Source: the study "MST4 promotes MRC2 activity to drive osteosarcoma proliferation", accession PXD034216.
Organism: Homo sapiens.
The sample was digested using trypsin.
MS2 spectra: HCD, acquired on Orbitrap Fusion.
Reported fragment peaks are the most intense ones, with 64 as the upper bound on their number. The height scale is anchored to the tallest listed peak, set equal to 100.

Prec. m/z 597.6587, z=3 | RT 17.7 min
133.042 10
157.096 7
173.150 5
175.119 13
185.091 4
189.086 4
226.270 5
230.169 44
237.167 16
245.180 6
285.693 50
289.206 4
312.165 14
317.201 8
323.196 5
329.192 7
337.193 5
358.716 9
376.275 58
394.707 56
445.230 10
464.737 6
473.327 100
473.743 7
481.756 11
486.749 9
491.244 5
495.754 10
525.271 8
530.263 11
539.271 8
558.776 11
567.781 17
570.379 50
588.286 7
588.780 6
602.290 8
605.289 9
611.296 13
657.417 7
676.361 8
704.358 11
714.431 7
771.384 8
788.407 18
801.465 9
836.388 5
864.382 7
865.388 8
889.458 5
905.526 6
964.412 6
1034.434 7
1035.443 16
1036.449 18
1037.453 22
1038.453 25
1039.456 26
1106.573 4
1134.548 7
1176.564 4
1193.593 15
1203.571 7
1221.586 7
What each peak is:
| m/z | ion |
|---|---|
| 157.096 | int. SP-CO |
| 185.091 | int. SP |
| 189.086 | int. TS |
| 230.169 | cleaved tag |
| 237.167 | y2²⁺ |
| 285.693 | y3²⁺ |
| 337.193 | b4²⁺ |
| 376.275 | y1 |
| 394.707 | b5²⁺ |
| 445.230 | b6²⁺ |
| 473.327 | y2 |
| 486.749 | b7-H2O²⁺ |
| 495.754 | b7²⁺ |
| 530.263 | b8-H2O²⁺ |
| 539.271 | b8²⁺ |
| 558.776 | b9-H2O²⁺ |
| 567.781 | b9²⁺ |
| 570.379 | y3 |
| 602.290 | b10-H2O²⁺ |
| 611.296 | b10²⁺ |
| 657.417 | y4 |
| 714.431 | y5 |
| 771.384 | b5-NH3 |
| 788.407 | b5 |
| 801.465 | y6 |
| 889.458 | b6 |
| 1134.548 | b9 |
| 1193.593 | a10 |
| 1203.571 | b10-H2O |
| 1221.586 | b10 |
Candidates, best first:
1) [TMT6plex]-RASEDTTSGSPPK[TMT6plex]: 0.99
Modified residues: a TMT 6/10/11-plex tag on the N-terminus and a TMT 6/10/11-plex tag on K13
Formula: C69[13C]8H129N19[15N]2O27
Monoisotopic mass: 1789.9576 Da
Matched intensity: 65%
Backbone bonds with an ion: 9 of 12
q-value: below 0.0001
Residues whose order the peaks leave open: R1-E4